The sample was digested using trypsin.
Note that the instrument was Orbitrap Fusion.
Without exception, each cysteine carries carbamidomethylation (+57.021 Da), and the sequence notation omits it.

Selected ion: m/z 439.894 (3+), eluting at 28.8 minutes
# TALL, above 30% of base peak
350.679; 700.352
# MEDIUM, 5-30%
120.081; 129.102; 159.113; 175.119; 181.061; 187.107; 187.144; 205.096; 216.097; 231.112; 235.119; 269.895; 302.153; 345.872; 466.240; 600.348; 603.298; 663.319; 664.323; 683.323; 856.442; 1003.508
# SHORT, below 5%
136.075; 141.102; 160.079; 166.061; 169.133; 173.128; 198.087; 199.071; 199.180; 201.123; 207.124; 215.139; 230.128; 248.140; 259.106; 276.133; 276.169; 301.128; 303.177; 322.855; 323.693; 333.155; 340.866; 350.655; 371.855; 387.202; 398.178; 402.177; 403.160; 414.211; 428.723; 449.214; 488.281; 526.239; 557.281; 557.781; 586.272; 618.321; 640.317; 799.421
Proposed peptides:
- VSQFGVPHYQR 0.99
PTMs: none
Molecular formula: C60H88N18O16
Theoretical neutral mass: 1316.6626 Da
Bond coverage: 9 of 10
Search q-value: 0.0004
Precursor neutral mass: 1316.660 Da
Residues the ladder does not order: V1-S2
Fragment assignments:
120.08 imm(F)
136.08 imm(Y)
159.11 a(2)
175.12 y(1)
187.11 b(2)
198.09 int SQ-18
205.10 int FG
207.12 int PH-28
216.10 int SQ
235.12 int PH
248.14 int QF-28
276.13 int QF
301.13 int HY
302.15 y(4)^2
303.18 y(2)
333.16 int QFG
350.68 y(5)^2
428.72 y(7)^2
449.21 y(3)-17
466.24 y(3)
526.24 int PHYQ
586.27 y(4)-17
603.30 y(4)
618.32 b(6)
683.32 y(5)-17
700.35 y(5)
799.42 y(6)
856.44 y(7)
1003.51 y(8)